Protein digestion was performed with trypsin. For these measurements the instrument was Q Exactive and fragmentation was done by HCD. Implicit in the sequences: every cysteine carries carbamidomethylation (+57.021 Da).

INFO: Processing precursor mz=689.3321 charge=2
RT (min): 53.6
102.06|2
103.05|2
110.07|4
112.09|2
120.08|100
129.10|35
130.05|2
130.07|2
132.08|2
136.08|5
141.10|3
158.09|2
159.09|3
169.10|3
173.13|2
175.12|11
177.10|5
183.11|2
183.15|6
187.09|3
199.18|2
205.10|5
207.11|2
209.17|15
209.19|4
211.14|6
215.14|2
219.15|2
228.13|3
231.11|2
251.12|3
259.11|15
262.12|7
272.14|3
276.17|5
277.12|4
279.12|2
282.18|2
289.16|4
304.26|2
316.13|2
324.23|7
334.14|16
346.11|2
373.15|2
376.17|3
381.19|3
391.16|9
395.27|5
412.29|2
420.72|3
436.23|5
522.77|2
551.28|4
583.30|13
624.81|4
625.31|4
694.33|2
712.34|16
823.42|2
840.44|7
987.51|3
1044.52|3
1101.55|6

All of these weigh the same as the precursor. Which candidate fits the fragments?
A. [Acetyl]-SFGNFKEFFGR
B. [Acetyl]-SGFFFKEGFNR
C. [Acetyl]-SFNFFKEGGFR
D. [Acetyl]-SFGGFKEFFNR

Choose D, [Acetyl]-SFGGFKEFFNR. Count of matched b and y ions: 9 for A, 8 for B, 11 for C and 17 for D.

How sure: near certain
Matched peaks:
mz,ion
102.06,a1+
112.09,R-NH3 immonium
120.08,F immonium
130.05,b1+
158.09,y1-NH3+
175.12,y1+
177.10,FG-CO internal
205.10,FG internal
259.11,b2-H2O+
262.12,FN internal
272.14,y2-NH3+
276.17,FK internal
277.12,b2+
289.16,y2+
316.13,b3-H2O+
334.14,b3+
373.15,b4-H2O+
391.16,b4+
420.72,y6++
436.23,y3+
522.77,y8++
551.28,y9++
583.30,y4+
624.81,y10++
625.31,y10++ iso1
694.33,y5-H2O+
712.34,y5+
823.42,y6-NH3+
840.44,y6+
987.51,y7+
1044.52,y8+
1101.55,y9+